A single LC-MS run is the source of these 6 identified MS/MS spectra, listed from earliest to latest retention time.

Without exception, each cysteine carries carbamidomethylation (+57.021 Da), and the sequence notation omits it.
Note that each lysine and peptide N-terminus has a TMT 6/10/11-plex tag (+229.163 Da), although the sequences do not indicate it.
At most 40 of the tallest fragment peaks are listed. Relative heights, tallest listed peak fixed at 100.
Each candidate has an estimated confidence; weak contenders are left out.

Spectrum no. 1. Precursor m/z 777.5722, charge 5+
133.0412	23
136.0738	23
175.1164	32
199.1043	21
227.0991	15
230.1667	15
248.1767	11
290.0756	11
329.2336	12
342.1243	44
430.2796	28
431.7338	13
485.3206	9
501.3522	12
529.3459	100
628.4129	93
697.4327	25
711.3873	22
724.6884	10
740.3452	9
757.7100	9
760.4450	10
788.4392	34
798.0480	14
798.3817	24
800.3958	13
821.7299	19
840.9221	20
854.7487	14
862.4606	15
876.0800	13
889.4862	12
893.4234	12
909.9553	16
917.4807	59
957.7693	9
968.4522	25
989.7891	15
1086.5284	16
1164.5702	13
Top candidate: VTVVCEPEDYAGVAAEM[+15.9949]HGSDSKDTSLETRR (fairly high)
Precursor mass error: -13.5 ppm
Bond coverage: 13 of 30
Annotation:
133.0412	23	Imm-C(cam)
136.0738	23	Imm-Y
175.1164	32	y(1)
199.1043	21	internal EP-CO
227.0991	15	internal EP
230.1667	15	tag ion
248.1767	11	unknown
290.0756	11	internal CE
329.2336	12	b(1)
342.1243	44	internal PED
430.2796	28	b(2)
431.7338	13	y(7)++
485.3206	9	unknown
501.3522	12	a(3)
529.3459	100	b(3)
628.4129	93	b(4)
697.4327	25	unknown
711.3873	22	y(10)++
724.6884	10	unknown
740.3452	9	unknown
757.7100	9	unknown
760.4450	10	a(5)
788.4392	34	b(5)
798.0480	14	y(20)+++
798.3817	24	y(20)+++ isotope
800.3958	13	unknown
821.7299	19	y(21)+++
840.9221	20	y(13)++
854.7487	14	unknown
862.4606	15	y(7)
876.0800	13	y(22)+++
889.4862	12	a(6)
893.4234	12	unknown
909.9553	16	unknown
917.4807	59	b(6)
957.7693	9	unknown
968.4522	25	unknown
989.7891	15	y(25)+++
1086.5284	16	unknown
1164.5702	13	unknown

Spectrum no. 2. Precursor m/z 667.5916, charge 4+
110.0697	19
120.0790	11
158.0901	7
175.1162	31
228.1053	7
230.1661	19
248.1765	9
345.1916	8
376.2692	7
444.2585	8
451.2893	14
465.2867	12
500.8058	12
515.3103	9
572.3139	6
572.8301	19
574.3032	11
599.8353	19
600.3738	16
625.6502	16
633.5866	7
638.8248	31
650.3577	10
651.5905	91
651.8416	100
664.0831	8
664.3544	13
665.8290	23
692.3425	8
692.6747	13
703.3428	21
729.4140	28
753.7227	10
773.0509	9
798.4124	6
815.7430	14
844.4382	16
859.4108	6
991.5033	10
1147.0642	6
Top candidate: DVQKAM[+15.9949]DEERFDEAIQLR (high)
Precursor mass error: -13.7 ppm
Bond coverage: 13 of 17
Annotation:
110.0697	19	unknown
120.0790	11	Imm-F
158.0901	7	y(1)-NH3
175.1162	31	y(1)
228.1053	7	unknown
230.1661	19	tag ion
248.1765	9	unknown
345.1916	8	b(1)
376.2692	7	unknown
444.2585	8	b(2)
451.2893	14	unknown
465.2867	12	b(4)++
500.8058	12	b(5)++
515.3103	9	unknown
572.3139	6	b(3)
572.8301	19	unknown
574.3032	11	y(9)++
599.8353	19	unknown
600.3738	16	y(5)
625.6502	16	unknown
633.5866	7	unknown
638.8248	31	y(10)++
650.3577	10	unknown
651.5905	91	precursor-CH4SO++++
651.8416	100	precursor-CH4SO++++ isotope
664.0831	8	unknown
664.3544	13	unknown
665.8290	23	unknown
692.3425	8	unknown
692.6747	13	unknown
703.3428	21	y(11)++
729.4140	28	y(6)
753.7227	10	unknown
773.0509	9	unknown
798.4124	6	unknown
815.7430	14	unknown
844.4382	16	y(7)
859.4108	6	unknown
991.5033	10	y(8)
1147.0642	6	unknown

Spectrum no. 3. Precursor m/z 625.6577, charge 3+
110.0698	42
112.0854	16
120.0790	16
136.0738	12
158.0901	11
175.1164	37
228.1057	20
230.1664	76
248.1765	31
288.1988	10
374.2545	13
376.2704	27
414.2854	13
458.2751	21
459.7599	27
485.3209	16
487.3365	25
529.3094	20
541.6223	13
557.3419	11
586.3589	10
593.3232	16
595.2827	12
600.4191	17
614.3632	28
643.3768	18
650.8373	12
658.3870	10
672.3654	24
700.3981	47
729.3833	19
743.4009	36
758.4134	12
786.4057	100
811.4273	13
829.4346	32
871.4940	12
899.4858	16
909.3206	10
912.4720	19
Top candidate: VEVDGGIM[+15.9949]EGGGQILR (high)
Precursor mass error: -13.7 ppm
Bond coverage: 12 of 15
Annotation:
110.0698	42	unknown
112.0854	16	Imm-R-NH3
120.0790	16	unknown
136.0738	12	unknown
158.0901	11	y(1)-NH3
175.1164	37	y(1)
228.1057	20	unknown
230.1664	76	tag ion
248.1765	31	unknown
288.1988	10	y(2)
374.2545	13	unknown
376.2704	27	unknown
414.2854	13	unknown
458.2751	21	b(2)
459.7599	27	unknown
485.3209	16	unknown
487.3365	25	unknown
529.3094	20	unknown
541.6223	13	unknown
557.3419	11	b(3)
586.3589	10	y(5)
593.3232	16	unknown
595.2827	12	unknown
600.4191	17	unknown
614.3632	28	unknown
643.3768	18	y(6)
650.8373	12	unknown
658.3870	10	unknown
672.3654	24	b(4)
700.3981	47	y(7)
729.3833	19	b(5)
743.4009	36	unknown
758.4134	12	a(6)
786.4057	100	b(6)
811.4273	13	y(8)-H2O
829.4346	32	y(8)
871.4940	12	a(7)
899.4858	16	b(7)
909.3206	10	unknown
912.4720	19	y(9)-CH4SO

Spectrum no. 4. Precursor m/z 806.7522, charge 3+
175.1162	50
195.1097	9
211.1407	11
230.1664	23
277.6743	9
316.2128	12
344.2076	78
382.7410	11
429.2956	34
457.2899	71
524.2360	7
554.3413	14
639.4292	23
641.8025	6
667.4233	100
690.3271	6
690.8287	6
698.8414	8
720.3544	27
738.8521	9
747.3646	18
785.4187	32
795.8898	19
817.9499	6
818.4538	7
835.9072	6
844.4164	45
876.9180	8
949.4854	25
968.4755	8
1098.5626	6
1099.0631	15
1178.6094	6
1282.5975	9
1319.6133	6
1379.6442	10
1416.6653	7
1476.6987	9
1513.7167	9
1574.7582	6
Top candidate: NLPLPPPPPPRGGDLM[+15.9949]AYDR (fairly high)
Precursor mass error: -15.7 ppm
Bond coverage: 7 of 19
Annotation:
175.1162	50	y(1)
195.1097	9	internal PP
211.1407	11	internal LP
230.1664	23	tag ion
277.6743	9	unknown
316.2128	12	a(1)
344.2076	78	b(1)
382.7410	11	unknown
429.2956	34	a(2)
457.2899	71	b(2)
524.2360	7	y(4)
554.3413	14	b(3)
639.4292	23	a(4)
641.8025	6	unknown
667.4233	100	b(4)
690.3271	6	unknown
690.8287	6	unknown
698.8414	8	unknown
720.3544	27	y(6)-CH4SO
738.8521	9	unknown
747.3646	18	unknown
785.4187	32	precursor-CH4SO+++
795.8898	19	unknown
817.9499	6	b(14)++
818.4538	7	b(14)++ isotope
835.9072	6	unknown
844.4164	45	unknown
876.9180	8	unknown
949.4854	25	unknown
968.4755	8	unknown
1098.5626	6	unknown
1099.0631	15	unknown
1178.6094	6	unknown
1282.5975	9	unknown
1319.6133	6	unknown
1379.6442	10	unknown
1416.6653	7	unknown
1476.6987	9	unknown
1513.7167	9	unknown
1574.7582	6	unknown

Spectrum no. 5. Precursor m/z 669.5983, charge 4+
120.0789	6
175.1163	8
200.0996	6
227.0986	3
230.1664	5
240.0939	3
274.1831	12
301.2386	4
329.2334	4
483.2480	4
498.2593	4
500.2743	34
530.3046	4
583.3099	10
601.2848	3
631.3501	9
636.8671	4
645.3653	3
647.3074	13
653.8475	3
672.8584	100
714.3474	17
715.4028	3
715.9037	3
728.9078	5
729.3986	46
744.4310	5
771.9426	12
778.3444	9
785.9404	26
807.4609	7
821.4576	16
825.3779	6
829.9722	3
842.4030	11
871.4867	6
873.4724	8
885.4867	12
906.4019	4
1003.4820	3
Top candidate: VSNTLESRLDLIAQQMM[+15.9949]PEVR (fairly high) / VSNTLESRLDLIAQQM[+15.9949]MPEVR (very low)
Precursor mass error: -12.9 ppm
Bond coverage: 15 of 20
Annotation, taking the likeliest candidate:
120.0789	6	unknown
175.1163	8	y(1)
200.0996	6	internal AQ
227.0986	3	internal PE
230.1664	5	tag ion
240.0939	3	unknown
274.1831	12	y(2)
301.2386	4	a(1)
329.2334	4	b(1)
483.2480	4	y(4)-NH3
498.2593	4	unknown
500.2743	34	y(4)
530.3046	4	b(3)
583.3099	10	y(5)-CH4SO
601.2848	3	y(10)-NH3++
631.3501	9	b(4)
636.8671	4	unknown
645.3653	3	unknown
647.3074	13	y(5)
653.8475	3	unknown
672.8584	100	b(10)++
714.3474	17	y(6)-CH4SO
715.4028	3	unknown
715.9037	3	unknown
728.9078	5	unknown
729.3986	46	b(11)++
744.4310	5	b(5)
771.9426	12	unknown
778.3444	9	y(6)
785.9404	26	b(12)++
807.4609	7	unknown
821.4576	16	b(13)++
825.3779	6	unknown
829.9722	3	unknown
842.4030	11	y(7)-CH4SO
871.4867	6	unknown
873.4724	8	b(6)
885.4867	12	b(14)++
906.4019	4	y(7)
1003.4820	3	unknown

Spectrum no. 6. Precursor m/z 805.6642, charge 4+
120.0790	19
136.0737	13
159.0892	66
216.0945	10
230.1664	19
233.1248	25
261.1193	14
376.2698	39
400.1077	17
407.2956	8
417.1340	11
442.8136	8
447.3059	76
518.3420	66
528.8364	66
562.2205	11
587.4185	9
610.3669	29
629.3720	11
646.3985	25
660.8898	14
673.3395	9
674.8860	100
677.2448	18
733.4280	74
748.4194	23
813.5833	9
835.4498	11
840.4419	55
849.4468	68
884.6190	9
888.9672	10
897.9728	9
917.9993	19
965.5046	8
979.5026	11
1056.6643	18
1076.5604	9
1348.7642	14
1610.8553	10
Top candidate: KILAGDYEFDSPYWDDISQAAK (high)
Precursor mass error: -14.5 ppm
Bond coverage: 17 of 21
Annotation:
120.0790	19	Imm-F
136.0737	13	Imm-Y
159.0892	66	Imm-W
216.0945	10	internal SQ
230.1664	19	tag ion
233.1248	25	internal PY-CO
261.1193	14	internal PY
376.2698	39	y(1)
400.1077	17	unknown
407.2956	8	b(3)++
417.1340	11	internal WDD
442.8136	8	b(4)++
447.3059	76	y(2)
518.3420	66	y(3)
528.8364	66	b(6)++
562.2205	11	internal PYWD
587.4185	9	b(1)
610.3669	29	b(7)++
629.3720	11	y(4)-NH3
646.3985	25	y(4)
660.8898	14	unknown
673.3395	9	unknown
674.8860	100	b(8)++
677.2448	18	internal PYWDD
733.4280	74	y(5)
748.4194	23	b(9)++
813.5833	9	b(3)
835.4498	11	unknown
840.4419	55	b(11)-H2O++
849.4468	68	b(11)++
884.6190	9	b(4)
888.9672	10	b(12)-H2O++
897.9728	9	b(12)++
917.9993	19	unknown
965.5046	8	unknown
979.5026	11	b(13)++
1056.6643	18	b(6)
1076.5604	9	y(8)
1348.7642	14	b(8)
1610.8553	10	b(10)

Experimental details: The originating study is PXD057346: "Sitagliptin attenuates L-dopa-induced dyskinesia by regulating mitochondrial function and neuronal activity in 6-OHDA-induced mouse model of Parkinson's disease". Sample origin: Mus musculus. Sample conditions: run type: fraction series; material: striatum; mixed conditions: vehicle + L-dopa and sitagliptin + L-dopa; fraction: fraction 05. Proteolysis: trypsin. MS instrument: Orbitrap Exploris 240 | fragmentation: HCD.